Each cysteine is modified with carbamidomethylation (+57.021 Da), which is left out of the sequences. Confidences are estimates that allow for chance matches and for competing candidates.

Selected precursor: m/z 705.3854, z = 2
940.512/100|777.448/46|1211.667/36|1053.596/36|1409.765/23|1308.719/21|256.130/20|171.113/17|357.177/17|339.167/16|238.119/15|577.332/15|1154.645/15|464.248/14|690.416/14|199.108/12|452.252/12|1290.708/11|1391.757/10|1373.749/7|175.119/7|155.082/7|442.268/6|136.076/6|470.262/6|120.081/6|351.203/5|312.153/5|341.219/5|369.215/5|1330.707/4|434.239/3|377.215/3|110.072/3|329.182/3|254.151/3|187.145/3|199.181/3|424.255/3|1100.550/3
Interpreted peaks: {"y1": 175.119, "y3": 377.215, "y4": 464.248, "y5": 577.332, "y6": 690.416, "y7": 777.448, "y8": 940.512, "y9": 1053.596, "y10": 1154.645, "y11": 1211.667, "y12": 1308.719, "b2": 199.108, "b3": 256.130, "b4": 357.177, "b5": 470.262, "y12-H2O": 1290.708, "b3-H2O": 238.119, "b4-H2O": 339.167, "b5-H2O": 452.252, "a2": 171.113, "a4": 329.182, "a5": 442.268, "p": 1409.765, "internal PG": 155.082, "internal PGTI": 369.215, "imm(Y)": 136.076}
Best match: TPGTIYSLLSTTR (99%)
PTMs: none | Matched intensity: 88% | Precursor neutral mass: 1408.756 Da

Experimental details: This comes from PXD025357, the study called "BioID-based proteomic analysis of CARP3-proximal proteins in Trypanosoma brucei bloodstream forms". The origin of the sample is Trypanosoma brucei. The sample: material: cells; time: bloodstream form. The enzyme used for digestion was trypsin. The spectra were recorded on Q Exactive. Fragment m/z values are singly charged equivalents where a charge could be assigned, and as recorded otherwise.